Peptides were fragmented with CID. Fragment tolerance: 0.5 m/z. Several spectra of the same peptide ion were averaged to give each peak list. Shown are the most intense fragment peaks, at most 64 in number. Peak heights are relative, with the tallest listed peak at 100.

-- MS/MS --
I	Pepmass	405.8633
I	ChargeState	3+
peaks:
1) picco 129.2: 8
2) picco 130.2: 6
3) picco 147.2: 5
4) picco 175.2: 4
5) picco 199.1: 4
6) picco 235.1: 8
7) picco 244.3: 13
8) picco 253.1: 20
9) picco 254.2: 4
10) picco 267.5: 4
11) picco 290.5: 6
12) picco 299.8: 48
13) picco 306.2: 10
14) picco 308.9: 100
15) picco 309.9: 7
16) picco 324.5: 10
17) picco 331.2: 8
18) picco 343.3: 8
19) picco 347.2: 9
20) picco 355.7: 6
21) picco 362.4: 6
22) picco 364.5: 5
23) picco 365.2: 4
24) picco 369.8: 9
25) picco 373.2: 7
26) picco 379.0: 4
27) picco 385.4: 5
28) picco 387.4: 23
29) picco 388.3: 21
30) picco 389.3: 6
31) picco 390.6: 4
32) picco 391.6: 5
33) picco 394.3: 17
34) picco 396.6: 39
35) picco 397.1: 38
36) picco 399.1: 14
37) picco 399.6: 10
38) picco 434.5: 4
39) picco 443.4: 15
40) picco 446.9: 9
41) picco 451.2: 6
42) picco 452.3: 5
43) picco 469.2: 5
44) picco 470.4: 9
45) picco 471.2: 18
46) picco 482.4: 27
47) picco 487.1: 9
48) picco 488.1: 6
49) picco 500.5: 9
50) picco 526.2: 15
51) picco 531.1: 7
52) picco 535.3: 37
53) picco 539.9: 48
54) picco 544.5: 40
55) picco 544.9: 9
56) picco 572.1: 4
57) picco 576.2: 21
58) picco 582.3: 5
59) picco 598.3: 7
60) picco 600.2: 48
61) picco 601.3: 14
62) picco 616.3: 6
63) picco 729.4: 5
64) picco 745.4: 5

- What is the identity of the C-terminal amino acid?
  That is lysine (K).

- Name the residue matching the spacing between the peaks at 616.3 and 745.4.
  The observed gap, 129.1, agrees with the residue mass of glutamate (E), 129.0.

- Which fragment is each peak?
  y(5)++ at 308.9; b(5) at 600.2; y(9)++ at 539.9; b(9)++ at 535.3; y(8)++ at 482.4; b(2) at 253.1; b(4) at 471.2; b(9)-H2O++ at 526.2; b(7)++ at 443.4; b(5) isotope at 601.3; y(4)++ at 244.3; b(3)-H2O at 306.2; y(7)++ at 446.9; y(4) at 487.1; b(2)-H2O at 235.1; y(3) at 331.2; y(6)++ at 373.2; y(5) at 616.3; y(6) at 745.4; b(6) at 729.4; y(1) at 147.2

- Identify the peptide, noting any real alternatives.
  HDAFEERPSK
Confidence in the match: 0.99

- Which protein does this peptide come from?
  FACT complex subunit spt16 (spt16, O94267), residues 1006 to 1015.

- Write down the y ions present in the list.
  y1, y3, y4, y5, y6, y7, y8 and y9.